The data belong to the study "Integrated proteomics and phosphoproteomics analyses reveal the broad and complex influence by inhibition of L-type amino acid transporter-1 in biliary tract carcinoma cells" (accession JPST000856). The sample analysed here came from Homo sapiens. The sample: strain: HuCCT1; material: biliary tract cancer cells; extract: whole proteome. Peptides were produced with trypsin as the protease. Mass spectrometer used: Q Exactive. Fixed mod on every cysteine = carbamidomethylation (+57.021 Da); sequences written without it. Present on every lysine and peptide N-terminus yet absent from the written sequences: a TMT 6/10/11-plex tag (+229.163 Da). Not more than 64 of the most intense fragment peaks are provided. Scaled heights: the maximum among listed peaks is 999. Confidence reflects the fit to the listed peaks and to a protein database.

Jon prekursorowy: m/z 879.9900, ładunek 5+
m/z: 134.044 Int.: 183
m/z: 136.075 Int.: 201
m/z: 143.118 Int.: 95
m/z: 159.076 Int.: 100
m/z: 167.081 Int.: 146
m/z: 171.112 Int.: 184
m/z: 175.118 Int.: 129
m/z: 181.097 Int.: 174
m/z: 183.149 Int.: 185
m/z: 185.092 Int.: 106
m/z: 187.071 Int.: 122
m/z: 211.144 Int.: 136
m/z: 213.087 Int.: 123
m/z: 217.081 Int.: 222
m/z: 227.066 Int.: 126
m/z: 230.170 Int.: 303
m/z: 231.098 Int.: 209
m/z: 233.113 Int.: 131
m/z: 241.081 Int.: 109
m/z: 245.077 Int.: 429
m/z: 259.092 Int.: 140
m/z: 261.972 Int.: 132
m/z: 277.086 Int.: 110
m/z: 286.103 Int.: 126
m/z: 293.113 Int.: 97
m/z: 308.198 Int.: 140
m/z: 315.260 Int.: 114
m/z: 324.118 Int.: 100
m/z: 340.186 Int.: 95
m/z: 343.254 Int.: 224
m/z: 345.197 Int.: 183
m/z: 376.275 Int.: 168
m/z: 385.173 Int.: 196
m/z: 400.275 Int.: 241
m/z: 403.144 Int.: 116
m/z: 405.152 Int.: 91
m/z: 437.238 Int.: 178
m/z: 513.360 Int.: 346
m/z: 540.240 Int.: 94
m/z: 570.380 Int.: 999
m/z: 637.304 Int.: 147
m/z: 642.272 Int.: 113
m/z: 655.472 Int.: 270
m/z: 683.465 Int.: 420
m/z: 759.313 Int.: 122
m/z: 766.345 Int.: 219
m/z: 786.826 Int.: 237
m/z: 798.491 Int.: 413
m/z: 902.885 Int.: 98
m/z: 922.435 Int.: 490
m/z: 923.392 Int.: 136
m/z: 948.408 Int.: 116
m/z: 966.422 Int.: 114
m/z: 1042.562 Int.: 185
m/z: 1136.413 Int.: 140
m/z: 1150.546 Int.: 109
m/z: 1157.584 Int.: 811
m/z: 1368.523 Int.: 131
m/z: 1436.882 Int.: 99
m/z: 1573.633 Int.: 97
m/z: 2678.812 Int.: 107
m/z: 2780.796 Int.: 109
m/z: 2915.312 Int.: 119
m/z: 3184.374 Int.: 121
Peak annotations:
ion	m/z
y1+	134.044
cleaved tag	230.170
y2+	233.113
int PPL	308.198
a1+	315.260
int PLE	340.186
b1+	343.254
int DPTA	385.173
b2+	400.275
int TADD	403.144
int PPLE	437.238
b3+	513.360
b4+	570.380
a5+	655.472
b5+	683.465
b6+	798.491
y16++	902.885
y8-H2O+	948.408
y8+	966.422
b8+	1042.562
b9+	1157.584
y12+	1368.523
Top candidate: LGLGIDEDDPTADDTSAAVTEEM[Oxidation]PPLEGDDDTSRMEEVD (90%)
Chemical formula: C176[13C]4H284N43[15N]O79S2; Error: +0.7 ppm; Bonds covered: 13 of 38; Protein: Heat shock protein HSP 90-alpha (HSP90AA1, P07900); Organism: Homo sapiens; Neutral mass: 4394.914 Da; Order taken from the database: E7-D8, P10-M23, P24-E27, G28-D31, T32-E37